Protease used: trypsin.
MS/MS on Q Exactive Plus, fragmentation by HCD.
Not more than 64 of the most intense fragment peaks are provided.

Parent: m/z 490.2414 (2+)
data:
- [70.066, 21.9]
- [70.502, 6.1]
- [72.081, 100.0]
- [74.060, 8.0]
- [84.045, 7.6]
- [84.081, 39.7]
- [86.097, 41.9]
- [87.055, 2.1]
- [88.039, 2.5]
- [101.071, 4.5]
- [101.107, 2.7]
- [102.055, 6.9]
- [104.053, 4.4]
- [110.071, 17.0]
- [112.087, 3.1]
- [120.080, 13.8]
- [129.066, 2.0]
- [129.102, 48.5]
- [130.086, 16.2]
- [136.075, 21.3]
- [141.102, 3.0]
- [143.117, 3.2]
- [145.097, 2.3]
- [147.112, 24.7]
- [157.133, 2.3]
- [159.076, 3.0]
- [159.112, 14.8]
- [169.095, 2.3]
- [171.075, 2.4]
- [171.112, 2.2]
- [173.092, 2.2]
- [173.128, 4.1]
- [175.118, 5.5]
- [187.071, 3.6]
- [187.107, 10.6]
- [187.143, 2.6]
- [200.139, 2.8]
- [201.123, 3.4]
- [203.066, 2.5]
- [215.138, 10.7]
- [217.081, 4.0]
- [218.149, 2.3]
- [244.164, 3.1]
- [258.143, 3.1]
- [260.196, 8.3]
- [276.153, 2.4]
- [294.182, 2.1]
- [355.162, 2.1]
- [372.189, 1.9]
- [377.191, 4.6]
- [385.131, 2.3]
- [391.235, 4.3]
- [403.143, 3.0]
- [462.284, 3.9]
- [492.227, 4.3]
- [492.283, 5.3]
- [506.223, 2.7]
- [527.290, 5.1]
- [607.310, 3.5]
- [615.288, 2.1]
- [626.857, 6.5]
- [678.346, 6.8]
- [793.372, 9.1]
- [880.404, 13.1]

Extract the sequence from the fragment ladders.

Neutral precursor mass: 978.468 Da, from m/z 490.2414 at charge 2+.

y ions, from the C-terminus, starting at water plus a proton (19.018):
y1 147.112: +128.094 = K
y2 260.196: +113.084 = L/I
y3 391.235: +131.039 = M
y4 492.283: +101.048 = T
y5 607.310: +115.027 = D
y6 678.346: +71.036 = A
y7 793.372: +115.026 = D
y8 880.404: +87.032 = S
Remainder from the last y ion to MH+: 99.07 = V

The peptide matched here is VSDADTMLK; its mass is calculated as 978.469 Da. The ladders do not distinguish L from I.

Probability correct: 0.99
Annotation:
y1 +K	147.11
y2 +L	260.20
y3 +M	391.24
y4 +T	492.28
y5 +D	607.31
y6 +A	678.35
y7 +D	793.37
y8 +S	880.40
b2 +VS	187.11
y1-18	129.10
y1-17	130.09
b2-18	169.10
b4-18	355.16
a2	159.11
internal-DA-28	159.08
internal-DA	187.07
internal-SD	203.07
internal-DT	217.08
internal-DADT	403.14
immonium V	72.08
immonium T	74.06
immonium K-17	84.08
immonium L/I	86.10
immonium D	88.04
immonium K	101.11
immonium M	104.05